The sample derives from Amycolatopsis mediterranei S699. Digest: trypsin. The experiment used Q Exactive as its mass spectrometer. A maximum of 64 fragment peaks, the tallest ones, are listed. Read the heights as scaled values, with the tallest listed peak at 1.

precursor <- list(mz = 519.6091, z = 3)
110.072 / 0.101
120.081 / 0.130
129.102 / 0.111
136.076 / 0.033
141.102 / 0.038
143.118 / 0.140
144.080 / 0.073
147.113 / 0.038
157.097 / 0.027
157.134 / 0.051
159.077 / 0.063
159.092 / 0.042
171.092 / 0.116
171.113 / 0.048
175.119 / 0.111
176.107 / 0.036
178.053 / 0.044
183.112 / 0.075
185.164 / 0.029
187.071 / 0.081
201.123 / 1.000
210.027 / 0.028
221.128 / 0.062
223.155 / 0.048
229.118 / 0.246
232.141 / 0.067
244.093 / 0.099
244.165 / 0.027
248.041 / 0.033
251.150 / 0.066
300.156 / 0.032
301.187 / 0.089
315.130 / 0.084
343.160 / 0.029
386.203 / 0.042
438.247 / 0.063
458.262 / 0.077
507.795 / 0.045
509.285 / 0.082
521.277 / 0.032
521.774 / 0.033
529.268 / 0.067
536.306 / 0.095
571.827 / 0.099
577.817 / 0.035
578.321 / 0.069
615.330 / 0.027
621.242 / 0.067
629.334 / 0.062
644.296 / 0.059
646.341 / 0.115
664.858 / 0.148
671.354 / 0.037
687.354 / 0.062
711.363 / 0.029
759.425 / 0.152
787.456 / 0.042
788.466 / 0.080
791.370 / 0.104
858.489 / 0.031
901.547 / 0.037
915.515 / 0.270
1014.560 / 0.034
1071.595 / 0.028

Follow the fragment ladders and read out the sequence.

Charge 3+ and m/z 519.6091 put the neutral mass of the precursor at 1555.805 Da.

y ions in order from the C-terminus, measured from water plus a proton (19.018):
y1 147.113: +128.095 = K
y2 244.165: +97.052 = P
y3 301.187: +57.022 = G
y4 438.247: +137.060 = H
y5 509.285: +71.038 = A
y6 646.341: +137.056 = H
y7 759.425: +113.084 = L/I
y8 858.489: +99.064 = V
y9 915.515: +57.026 = G
y11 1071.595: +156.080 = possibly G + V
Delta (MH+ - last y): 485.22 = a gap, left open

We read the b series from the N-terminus, starting from a proton (1.007):
b2 229.118: +228.111 = possibly D + L/I, or E + V, or M + P
b3 300.156: +71.038 = A

Across the two ladders, b 300.156 to the complement of y 1071.595: 186.07 = possibly W, or A + D, or E + G

Result: (228.111 Da)A(186.07 Da)(156.080 Da)GVLHAHGPK, incomplete where a mass is shown. Leu and Ile weigh the same, so both are written L.

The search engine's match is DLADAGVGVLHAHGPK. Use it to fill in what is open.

- DL: calculated 228.111, observed 228.111
- DA: calculated 186.064, observed 186.07
- GV: calculated 156.090, observed 156.080
The whole peptide comes to 1555.811 Da, against 1555.805 measured.

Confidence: 99%
Labelled peaks: [(110.072, "imm(H)"), (129.102, "y1-H2O"), (147.113, "y1"), (157.097, "internal-GV"), (159.077, "internal-AD-CO"), (187.071, "internal-AD"), (201.123, "a2"), (223.155, "internal-LH-CO"), (229.118, "b2"), (244.093, "internal-DAG"), (244.165, "y2"), (251.150, "internal-LH"), (300.156, "b3"), (301.187, "y3"), (315.130, "internal-ADAG"), (343.160, "internal-DAGV"), (438.247, "y4"), (458.262, "y9++"), (507.795, "y10++"), (509.285, "y5"), (536.306, "y11++"), (571.827, "y12++"), (629.334, "y13++"), (646.341, "y6"), (664.858, "y14++"), (759.425, "y7"), (858.489, "y8"), (915.515, "y9"), (1071.595, "y11")]